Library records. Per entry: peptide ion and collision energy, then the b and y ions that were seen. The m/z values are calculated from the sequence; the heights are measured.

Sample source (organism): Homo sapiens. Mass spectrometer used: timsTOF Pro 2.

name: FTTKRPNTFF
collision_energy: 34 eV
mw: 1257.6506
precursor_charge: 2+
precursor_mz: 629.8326
m_z: [634.367,781.399,845.463,1010.542,909.494,313.155,249.123,625.298,1111.589,1093.579,946.510,414.202,731.420,350.171]
ab: [100,85,77,76,52,48,45,37,34,28,25,15,8,8]
annotation: ["b(5)","y(6)","b(7)","y(8)","y(7)","y(2)","b(2)","y(5)","y(9)","b(9)","b(8)","y(3)","b(6)","b(3)"]

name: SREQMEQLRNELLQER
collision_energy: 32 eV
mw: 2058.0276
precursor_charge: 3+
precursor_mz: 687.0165
m_z: [649.862,908.455,878.444,901.474,761.325,373.183,779.904,942.965,757.873,545.304,632.282,658.388,579.788,701.331]
ab: [100,85,76,73,72,65,55,55,34,32,15,15,14,14]
annotation: ["y(10)^2","y(14)^2","b(14)^2","y(7)","b(6)","b(3)","y(12)^2","b(15)^2","b(12)^2","y(4)","b(5)","y(5)","b(9)^2","b(11)^2"]

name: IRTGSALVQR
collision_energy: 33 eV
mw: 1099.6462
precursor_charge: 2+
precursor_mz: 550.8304
m_z: [515.330,831.468,730.421,699.415,798.483,270.192,586.331,402.246,586.367,926.542,515.294,303.178]
ab: [100,100,95,69,68,64,57,55,35,27,25,12]
annotation: ["y(4)","y(8)","y(7)","b(7)","b(8)","b(2)","b(6)","y(3)","y(5)","b(9)","b(5)","y(2)"]